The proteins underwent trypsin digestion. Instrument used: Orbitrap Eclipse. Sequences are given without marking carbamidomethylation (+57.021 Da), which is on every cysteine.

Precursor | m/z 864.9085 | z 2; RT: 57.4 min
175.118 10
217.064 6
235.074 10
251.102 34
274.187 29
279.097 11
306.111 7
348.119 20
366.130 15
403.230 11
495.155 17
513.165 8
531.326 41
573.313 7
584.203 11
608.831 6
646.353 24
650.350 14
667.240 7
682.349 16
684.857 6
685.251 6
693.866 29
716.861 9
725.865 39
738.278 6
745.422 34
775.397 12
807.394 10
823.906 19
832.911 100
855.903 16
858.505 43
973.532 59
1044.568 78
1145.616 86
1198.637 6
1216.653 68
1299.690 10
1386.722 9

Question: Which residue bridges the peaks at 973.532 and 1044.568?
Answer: The difference is 71.036, which corresponds to alanine (A), residue mass 71.037.

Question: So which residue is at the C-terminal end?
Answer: Arginine [R].

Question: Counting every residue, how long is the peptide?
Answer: 15 residues in total.

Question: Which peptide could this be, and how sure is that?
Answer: DYSM[Oxidation]ATADIVDKEVR
Probability: 0.99

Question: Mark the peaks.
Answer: 175.118 (y1), 217.064 (int SM[Oxidation]-H2O), 235.074 (int SM[Oxidation]), 251.102 (a2), 274.187 (y2), 279.097 (b2), 306.111 (int SM[Oxidation]A), 348.119 (b3-H2O), 366.130 (b3), 403.230 (y3), 495.155 (b4-H2O), 513.165 (b4), 531.326 (y4), 573.313 (y10^2+), 584.203 (b5), 608.831 (y11^2+), 646.353 (y5), 650.350 (y12-CH4SO^2+), 667.240 (b6-H2O), 682.349 (y12^2+), 685.251 (b6), 693.866 (y13-CH4SO^2+), 716.861 (y13-H2O^2+), 725.865 (y13^2+), 738.278 (b7-H2O), 745.422 (y6), 775.397 (y14-CH4SO^2+), 807.394 (y14^2+), 832.911 (prec-CH4SO^2+), 855.903 (prec-H2O^2+), 858.505 (y7), 973.532 (y8), 1044.568 (y9), 1145.616 (y10), 1198.637 (y11-H2O), 1216.653 (y11), 1299.690 (y12-CH4SO), 1386.722 (y13-CH4SO)

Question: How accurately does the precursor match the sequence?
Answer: The calculated m/z equals 864.9091; accordingly, the error equals -0.7 ppm.